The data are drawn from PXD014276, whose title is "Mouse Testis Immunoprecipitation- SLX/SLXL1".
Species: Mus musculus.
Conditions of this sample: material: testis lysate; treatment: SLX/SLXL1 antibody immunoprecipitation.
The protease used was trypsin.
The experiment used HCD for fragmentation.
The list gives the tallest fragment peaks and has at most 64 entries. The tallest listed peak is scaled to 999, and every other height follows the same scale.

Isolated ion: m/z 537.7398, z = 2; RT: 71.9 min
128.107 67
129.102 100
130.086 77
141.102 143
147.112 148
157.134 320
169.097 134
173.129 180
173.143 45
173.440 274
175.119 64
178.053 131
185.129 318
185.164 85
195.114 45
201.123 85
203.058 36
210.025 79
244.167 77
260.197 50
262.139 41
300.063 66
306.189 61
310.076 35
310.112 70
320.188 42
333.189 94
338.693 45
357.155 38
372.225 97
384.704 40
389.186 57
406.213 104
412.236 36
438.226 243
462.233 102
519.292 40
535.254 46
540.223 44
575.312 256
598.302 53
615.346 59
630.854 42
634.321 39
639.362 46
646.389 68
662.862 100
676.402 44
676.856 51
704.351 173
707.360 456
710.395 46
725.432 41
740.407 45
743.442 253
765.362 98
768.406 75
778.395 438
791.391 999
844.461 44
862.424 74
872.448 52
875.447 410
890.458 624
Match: DGHMVC(+57.02)LDK
Confidence: medium
What each peak is:
147.112  y1 +K
262.139  y2 +D
535.254  y4 +C(+57.02)L
634.321  y5 +V
765.362  y6 +M
310.112  b3 +DGH
540.223  b5 +MV
129.102  y1-H2O
130.086  y1-NH3